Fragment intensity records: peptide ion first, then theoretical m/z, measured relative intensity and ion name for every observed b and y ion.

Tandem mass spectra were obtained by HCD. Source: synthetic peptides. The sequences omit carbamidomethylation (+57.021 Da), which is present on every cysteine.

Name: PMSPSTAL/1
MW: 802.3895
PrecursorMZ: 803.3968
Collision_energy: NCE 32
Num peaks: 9
203.139 40 y2+
304.187 70 y3+
316.133 190 b3+
391.219 30 y4+
413.185 40 b4+
488.271 999 y5+
500.217 100 b5+
601.265 110 b6+
672.302 110 b7+

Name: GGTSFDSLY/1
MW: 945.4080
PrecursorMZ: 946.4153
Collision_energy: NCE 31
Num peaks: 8
182.081 266 y1+
216.098 688 b3+
295.165 511 y2+
303.130 710 b4+
450.198 999 b5+
565.225 733 b6+
652.257 866 b7+
765.341 377 b8+

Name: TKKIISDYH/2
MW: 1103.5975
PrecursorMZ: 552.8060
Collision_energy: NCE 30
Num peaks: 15
156.077 780 y1+
230.150 749 b2+
319.140 874 y2+
358.245 187 b3+
434.167 125 y3+
438.235 406 y7++
471.329 312 b4+
502.282 187 y8++
521.199 468 y4+
584.413 156 b5+
634.283 718 y5+
747.367 812 y6+
786.472 406 b7+
875.462 999 y7+
949.535 156 b8+

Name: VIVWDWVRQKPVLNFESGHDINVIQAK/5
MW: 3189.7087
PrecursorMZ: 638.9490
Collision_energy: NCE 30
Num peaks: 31
147.113 234 y1+
213.160 999 b2+
218.150 265 y2+
312.228 78 b3+
346.208 250 y3+
459.293 203 y4+
519.291 172 y9++
547.801 78 y10++
558.361 78 y5+
591.317 187 y11++
591.825 125 b9++
627.667 219 y17+++
655.839 109 y12++
672.404 375 y6+
729.373 187 y13++
785.488 187 y7+
798.108 31 y21+++
799.414 31 b6+
842.936 312 y15++
860.134 219 y22+++
878.459 78 b22+++
892.471 94 y16++
898.482 671 b7+
900.515 297 y8+
911.482 31 b23+++
940.997 390 y17++
960.503 375 y24+++
1037.574 31 y9+
1094.595 31 y10+
1181.627 109 y11+
1310.670 62 y12+